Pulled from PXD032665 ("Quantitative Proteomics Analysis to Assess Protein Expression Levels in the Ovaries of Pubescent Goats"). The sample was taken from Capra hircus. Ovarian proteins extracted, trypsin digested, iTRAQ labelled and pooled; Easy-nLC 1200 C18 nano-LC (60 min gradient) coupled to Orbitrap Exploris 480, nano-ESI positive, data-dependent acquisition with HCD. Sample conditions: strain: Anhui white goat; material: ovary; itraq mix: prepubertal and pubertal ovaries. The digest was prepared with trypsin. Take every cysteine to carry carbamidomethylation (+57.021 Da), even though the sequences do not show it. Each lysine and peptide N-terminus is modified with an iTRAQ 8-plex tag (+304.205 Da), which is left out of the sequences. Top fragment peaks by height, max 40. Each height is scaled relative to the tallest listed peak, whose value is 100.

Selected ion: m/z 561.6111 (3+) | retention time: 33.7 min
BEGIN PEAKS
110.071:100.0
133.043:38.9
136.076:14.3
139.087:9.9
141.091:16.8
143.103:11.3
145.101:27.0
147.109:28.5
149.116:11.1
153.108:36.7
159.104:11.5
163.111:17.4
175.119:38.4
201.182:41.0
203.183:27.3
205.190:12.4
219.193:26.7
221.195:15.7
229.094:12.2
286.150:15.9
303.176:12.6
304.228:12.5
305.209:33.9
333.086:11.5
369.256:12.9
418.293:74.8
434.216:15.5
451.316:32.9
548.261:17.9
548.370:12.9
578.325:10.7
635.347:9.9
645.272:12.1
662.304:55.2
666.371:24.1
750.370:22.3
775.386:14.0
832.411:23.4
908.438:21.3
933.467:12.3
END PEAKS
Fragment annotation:
m/z 175.119: y(1)+
m/z 303.176: y(2)+
m/z 434.216: y(3)+
m/z 548.261: y(4)+
m/z 662.304: y(5)+
m/z 775.386: y(6)+
m/z 832.411: y(7)+
m/z 933.467: y(8)+
m/z 418.293: b(1)+
m/z 578.325: b(2)+
m/z 635.347: b(3)+
m/z 750.370: b(4)+
m/z 908.438: b(6)+
m/z 286.150: y(2)-NH3+
m/z 645.272: y(5)-NH3+
m/z 333.086: internal CGD
m/z 133.043: immonium C(cam)
Peptide: LCGDTGLNNMQR, firm, 99%
Modifications: only the fixed ones; Elemental formula: C60[13C]7H115N22[15N]O23S2; Error: -4.0 ppm; Cleavages seen: 11 of 11; Observed mass: 1681.811 Da; Stretches of unproven order: none